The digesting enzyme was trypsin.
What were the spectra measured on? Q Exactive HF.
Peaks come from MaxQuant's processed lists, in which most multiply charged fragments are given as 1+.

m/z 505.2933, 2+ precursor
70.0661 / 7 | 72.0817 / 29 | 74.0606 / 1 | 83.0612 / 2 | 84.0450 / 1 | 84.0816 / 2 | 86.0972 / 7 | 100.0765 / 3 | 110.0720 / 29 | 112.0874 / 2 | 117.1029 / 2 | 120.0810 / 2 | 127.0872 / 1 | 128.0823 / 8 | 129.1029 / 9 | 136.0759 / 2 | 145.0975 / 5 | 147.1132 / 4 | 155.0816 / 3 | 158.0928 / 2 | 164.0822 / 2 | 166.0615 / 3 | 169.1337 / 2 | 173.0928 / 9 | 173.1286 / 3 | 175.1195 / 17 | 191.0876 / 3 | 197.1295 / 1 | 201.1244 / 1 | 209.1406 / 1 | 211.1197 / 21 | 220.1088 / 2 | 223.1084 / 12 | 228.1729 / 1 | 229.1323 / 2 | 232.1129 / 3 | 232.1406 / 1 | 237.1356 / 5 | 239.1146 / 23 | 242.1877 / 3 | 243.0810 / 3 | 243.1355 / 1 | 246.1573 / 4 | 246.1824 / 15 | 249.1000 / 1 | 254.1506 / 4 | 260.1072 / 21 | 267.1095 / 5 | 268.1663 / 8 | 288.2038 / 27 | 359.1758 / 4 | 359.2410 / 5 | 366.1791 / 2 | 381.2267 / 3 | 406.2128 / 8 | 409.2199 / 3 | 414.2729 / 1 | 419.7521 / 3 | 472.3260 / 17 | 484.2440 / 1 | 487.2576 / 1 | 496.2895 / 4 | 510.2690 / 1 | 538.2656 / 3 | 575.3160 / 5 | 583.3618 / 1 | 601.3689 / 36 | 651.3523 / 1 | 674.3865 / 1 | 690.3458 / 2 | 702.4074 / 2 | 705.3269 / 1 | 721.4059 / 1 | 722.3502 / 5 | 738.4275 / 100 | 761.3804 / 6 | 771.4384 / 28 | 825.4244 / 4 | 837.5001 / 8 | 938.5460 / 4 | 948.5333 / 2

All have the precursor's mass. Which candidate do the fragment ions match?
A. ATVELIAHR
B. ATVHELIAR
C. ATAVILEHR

It's B: ATVHELIAR.

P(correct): 0.99
Peak annotations: Imm-V (72.0817); Imm-T (74.0606); Imm-E-H2O (84.0450); Imm-L/I (86.0972); Imm-H (110.0720); Imm-R-NH3 (112.0874); a2 (145.0975); b2-H2O (155.0816); y1-NH3 (158.0928); b2 (173.0928); internal TV-CO (173.1286); y1 (175.1195); internal TV (201.1244); internal VH-CO (209.1406); y2-NH3 (229.1323); internal VH (237.1356); internal HE-CO (239.1146); internal EL (243.1355); y2 (246.1573); internal HE-H2O (249.1000); b3-H2O (254.1506); internal HE (267.1095); y3 (359.2410); internal VHE (366.1791); a4 (381.2267); b4 (409.2199); y4 (472.3260); precursor-H2O++ (496.2895); a5 (510.2690); b5 (538.2656); y5-H2O (583.3618); y5 (601.3689); b6 (651.3523); y6-NH3 (721.4059); y6 (738.4275); y7 (837.5001); y8 (938.5460)